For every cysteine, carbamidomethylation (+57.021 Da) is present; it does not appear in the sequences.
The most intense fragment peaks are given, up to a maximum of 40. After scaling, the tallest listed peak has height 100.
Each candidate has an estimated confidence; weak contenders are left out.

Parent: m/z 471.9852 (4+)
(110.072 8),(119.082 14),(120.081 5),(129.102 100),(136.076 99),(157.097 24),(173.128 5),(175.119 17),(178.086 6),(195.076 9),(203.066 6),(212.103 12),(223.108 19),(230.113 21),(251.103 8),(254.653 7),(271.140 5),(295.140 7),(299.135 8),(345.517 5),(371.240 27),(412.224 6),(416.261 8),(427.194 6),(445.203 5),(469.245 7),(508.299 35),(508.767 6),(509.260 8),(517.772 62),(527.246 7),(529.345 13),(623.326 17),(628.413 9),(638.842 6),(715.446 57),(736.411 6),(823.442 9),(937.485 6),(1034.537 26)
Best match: GVYSDSK[GG]PNSIDHPVR (confidence 99%)
Chemical formula: C80H125N25O28
Theoretical neutral mass: 1883.9126 Da
Error: -0.5 ppm
Bonds covered: 10 of 15
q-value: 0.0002
Neutral mass: 1883.912 Da
Peaks accounted for: a_2 = 129.102; Imm-Y = 136.076; y_9^2 = 517.772; y_4 = 508.299; y_3 = 371.240; y_9 = 1034.537; b_2 = 157.097; internal YS-28 = 223.108; y_1 = 175.119; y_5 = 623.326; internal PN = 212.103; y_7 = 823.442; internal YS = 251.103; y_9-17^2 = 509.260; Imm-H = 110.072; internal PNS = 299.135; y_8^2 = 469.245; y_4^2 = 254.653; internal PNSID = 527.246; internal DSK[GG]-18 = 427.194; y_9-18^2 = 508.767; y_7^2 = 412.224; y_6 = 736.411; internal SD = 203.066; y_8 = 937.485; y_10^2 = 638.842; y_9^3 = 345.517; internal DSK[GG] = 445.203
Further peaks fit a co-eluting peptide: TQSVILQR (2+), giving b_2 = 230.113; y_3 = 416.261; y_4 = 529.345; y_5 = 628.413; y_6 = 715.446

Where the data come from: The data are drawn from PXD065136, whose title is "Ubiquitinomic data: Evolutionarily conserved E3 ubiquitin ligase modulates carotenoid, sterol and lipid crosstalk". The sample was taken from Phaffia rhodozyma. Experimental condition: strain: CBS 6938; material: cells; time: 12 h culture; extract: K-ε-GG ubiquitin remnant peptide enrichment. Digestion enzyme: trypsin. Acquisition: HCD on Q Exactive HF-X.